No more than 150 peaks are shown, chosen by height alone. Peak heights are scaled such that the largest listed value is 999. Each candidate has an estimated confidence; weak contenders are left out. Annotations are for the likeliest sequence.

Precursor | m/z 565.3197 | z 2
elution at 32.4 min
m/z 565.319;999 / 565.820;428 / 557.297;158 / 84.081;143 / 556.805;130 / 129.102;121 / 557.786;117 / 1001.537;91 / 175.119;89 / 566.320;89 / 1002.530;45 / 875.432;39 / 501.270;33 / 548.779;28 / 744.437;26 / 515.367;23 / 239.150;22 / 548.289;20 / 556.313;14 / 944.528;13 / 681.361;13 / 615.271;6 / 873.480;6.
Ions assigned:
  175.119 y1 +R
  515.367 y4 +LVK
  744.437 y6 +ND
  873.480 y7 +E
  1001.537 y9 +GA
  501.270 y9²⁺
  615.271 b6
  239.150 b3-H2O
  556.313 precursor-H2O²⁺
  556.805 precursor-NH3²⁺
  565.319 precursor²⁺
  84.081 immonium K-NH3
  565.820 precursor²⁺ M+1
  566.320 precursor²⁺ M+2
Suggested sequence: KGAENDLVKR
Certainty: near certain
Intensity explained: 79%
Bond coverage: 5 of 9
Protein match: Glyceraldehyde-3-phosphate dehydrogenase (gapB, Q88KZ0)
Residues: 174-183
Taxon: Pseudomonas putida
Observed mass: 1128.625 Da

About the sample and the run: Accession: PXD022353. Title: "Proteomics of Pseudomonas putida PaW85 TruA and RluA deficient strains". The sample was obtained from Pseudomonas putida KT2440. Recorded for this sample: strain: PaW85 (KT2440 isogenic); material: whole cells; genotype: wild type; medium: M9 glucose + casamino acids; time: mid-log phase. Protease used: trypsin. Measurements were performed with LTQ Orbitrap XL as the instrument.